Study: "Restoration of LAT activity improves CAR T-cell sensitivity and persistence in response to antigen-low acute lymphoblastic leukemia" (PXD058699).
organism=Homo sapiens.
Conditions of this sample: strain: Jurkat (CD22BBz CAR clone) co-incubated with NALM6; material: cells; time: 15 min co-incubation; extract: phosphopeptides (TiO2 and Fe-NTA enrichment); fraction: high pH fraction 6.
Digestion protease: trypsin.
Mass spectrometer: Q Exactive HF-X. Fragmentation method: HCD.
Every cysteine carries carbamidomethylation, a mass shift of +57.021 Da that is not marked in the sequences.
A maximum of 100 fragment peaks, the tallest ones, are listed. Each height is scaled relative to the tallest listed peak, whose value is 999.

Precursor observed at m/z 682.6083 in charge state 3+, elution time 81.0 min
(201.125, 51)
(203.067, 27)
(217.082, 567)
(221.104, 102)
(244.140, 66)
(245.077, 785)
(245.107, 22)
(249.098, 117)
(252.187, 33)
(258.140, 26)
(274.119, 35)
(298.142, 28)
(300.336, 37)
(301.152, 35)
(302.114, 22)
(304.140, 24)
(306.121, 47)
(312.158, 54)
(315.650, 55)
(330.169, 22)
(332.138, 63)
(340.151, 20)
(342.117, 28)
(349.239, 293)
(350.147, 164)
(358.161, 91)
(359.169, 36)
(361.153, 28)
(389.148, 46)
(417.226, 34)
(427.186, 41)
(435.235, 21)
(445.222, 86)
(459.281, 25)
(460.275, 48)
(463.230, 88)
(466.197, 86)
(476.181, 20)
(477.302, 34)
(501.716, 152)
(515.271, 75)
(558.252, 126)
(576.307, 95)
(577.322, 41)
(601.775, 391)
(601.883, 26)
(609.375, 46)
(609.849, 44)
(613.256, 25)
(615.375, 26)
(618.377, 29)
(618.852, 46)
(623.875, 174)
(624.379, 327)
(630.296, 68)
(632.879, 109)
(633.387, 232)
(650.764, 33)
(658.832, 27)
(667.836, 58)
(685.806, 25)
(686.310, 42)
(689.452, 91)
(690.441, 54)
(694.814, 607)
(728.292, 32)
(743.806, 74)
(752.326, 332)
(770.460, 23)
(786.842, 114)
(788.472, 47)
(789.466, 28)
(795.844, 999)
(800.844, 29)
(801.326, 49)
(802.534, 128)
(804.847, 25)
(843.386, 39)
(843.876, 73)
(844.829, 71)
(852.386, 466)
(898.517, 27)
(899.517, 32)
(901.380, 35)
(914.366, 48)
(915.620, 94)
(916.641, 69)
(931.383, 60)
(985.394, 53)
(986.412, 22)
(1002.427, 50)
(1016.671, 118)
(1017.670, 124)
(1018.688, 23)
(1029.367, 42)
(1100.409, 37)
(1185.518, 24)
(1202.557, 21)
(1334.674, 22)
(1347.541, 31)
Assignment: DELSDWSLAGEDDRDS[+79.9663]R (prob. 0.99)
Modifications: phosphorylation on S16
Formula: C79H121N24O38P
Theoretical neutral mass: 2044.8011 Da
Error: +1.0 ppm
Bond coverage: 9 of 16
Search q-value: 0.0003
Assigned peaks: 201.125 [int. LS], 203.067 [int. SD], 217.082 [a2], 244.140 [y2-H3PO4], 245.077 [b2], 258.140 [y4-H3PO4^2], 274.119 [int. WS], 302.114 [int. DW], 315.650 [y5-H3PO4^2], 330.169 [a3], 340.151 [b3-H2O], 342.117 [y2], 358.161 [b3], 359.169 [y3-H3PO4], 389.148 [int. SDW], 427.186 [b4-H2O], 466.197 [y8-H3PO4^2], 476.181 [int. SDWS], 501.716 [y9-H3PO4^2], 515.271 [y4-H3PO4], 558.252 [y10-H3PO4^2], 601.775 [y11-H3PO4^2], 613.256 [y4], 630.296 [y5-H3PO4], 650.764 [y11^2], 694.814 [y12-H3PO4^2], 728.292 [b6-H2O], 743.806 [y12^2], 752.326 [y13-H3PO4^2], 795.844 [y14-H3PO4^2], 801.326 [y13^2], 844.829 [y14^2], 852.386 [y15-H3PO4^2], 901.380 [y15^2], 931.383 [y8-H3PO4], 1002.427 [y9-H3PO4], 1029.367 [y8], 1100.409 [y9], 1185.518 [b11-H2O], 1202.557 [y11-H3PO4]